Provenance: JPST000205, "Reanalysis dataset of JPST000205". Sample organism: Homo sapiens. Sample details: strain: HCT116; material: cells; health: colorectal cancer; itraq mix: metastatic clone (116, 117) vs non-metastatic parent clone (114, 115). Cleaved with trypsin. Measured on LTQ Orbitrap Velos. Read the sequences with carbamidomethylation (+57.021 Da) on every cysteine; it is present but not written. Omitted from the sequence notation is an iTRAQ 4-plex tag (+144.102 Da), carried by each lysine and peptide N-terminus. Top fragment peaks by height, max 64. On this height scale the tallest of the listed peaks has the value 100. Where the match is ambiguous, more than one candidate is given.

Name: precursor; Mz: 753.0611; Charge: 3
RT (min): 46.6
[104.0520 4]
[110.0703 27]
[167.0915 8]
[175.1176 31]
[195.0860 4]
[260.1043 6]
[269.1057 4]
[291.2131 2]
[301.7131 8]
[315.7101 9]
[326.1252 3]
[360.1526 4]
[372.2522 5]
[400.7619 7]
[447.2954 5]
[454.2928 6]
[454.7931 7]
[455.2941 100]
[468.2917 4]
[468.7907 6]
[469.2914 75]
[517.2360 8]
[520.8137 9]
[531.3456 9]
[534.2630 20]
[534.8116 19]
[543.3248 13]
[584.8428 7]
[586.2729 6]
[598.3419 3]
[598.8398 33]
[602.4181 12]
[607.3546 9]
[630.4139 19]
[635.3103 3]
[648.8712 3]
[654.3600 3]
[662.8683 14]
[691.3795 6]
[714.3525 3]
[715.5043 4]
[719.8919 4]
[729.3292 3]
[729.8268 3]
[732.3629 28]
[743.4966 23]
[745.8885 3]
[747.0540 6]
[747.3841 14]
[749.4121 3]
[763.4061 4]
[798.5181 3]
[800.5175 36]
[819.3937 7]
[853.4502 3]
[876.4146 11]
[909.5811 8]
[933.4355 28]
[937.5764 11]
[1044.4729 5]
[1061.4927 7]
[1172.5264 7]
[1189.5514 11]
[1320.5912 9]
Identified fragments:
- y1+ +R, 175.1176
- y4+ +PFD, 534.2630
- y5+ +T, 635.3103
- y6+ +P, 732.3629
- y7+ +S, 819.3937
- y8+ +G, 876.4146
- y9+ +G, 933.4355
- y10+ +Q, 1061.4927
- y11+ +Q, 1189.5514
- y12+ +M, 1320.5912
- y13++ +H, 729.3292
- b2+ +KN, 531.3456
- b3+ +V, 630.4139
- b3++, 315.7101
- b4+ +L, 743.4966
- b4++, 372.2522
- b5+ +G, 800.5175
- b5++, 400.7619
- b6+ +H, 937.5764
- b6++, 469.2914
- b7++ +M, 534.8116
- b8++ +Q, 598.8398
- b9++ +Q, 662.8683
- b10++ +G, 691.3795
- b11++ +G, 719.8919
- b12++ +S, 763.4061
- y4-NH3+, 517.2360
- y6-H2O+, 714.3525
- y10-NH3+, 1044.4729
- y11-NH3+, 1172.5264
- y11-H2O++, 586.2729
- b9-NH3++, 654.3600
- b14-H2O++, 853.4502
- a3+, 602.4181
- a4+, 715.5043
- a6+, 909.5811
- precursor-H2O+++, 747.0540
- precursor-NH3+++, 747.3841
- int GH-CO, 167.0915
- int GH, 195.0860
- int MQ, 260.1043
- int HM, 269.1057
- int GHM, 326.1252
- int PFD, 360.1526
- immonium M, 104.0520
- immonium H, 110.0703
- y13++ isotope, 729.8268
Possible sequences:
1) KNVLGHMQQGGSPTPFDR (99%)
Modified residues: only the fixed ones; Calculated monoisotopic mass: 2256.1677 Da; Matched intensity: 75%; Bond coverage: 14 of 17; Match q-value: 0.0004; Source protein: ATP-dependent 6-phosphofructokinase, muscle type (PFKM, P08237); Protein positions: 656-673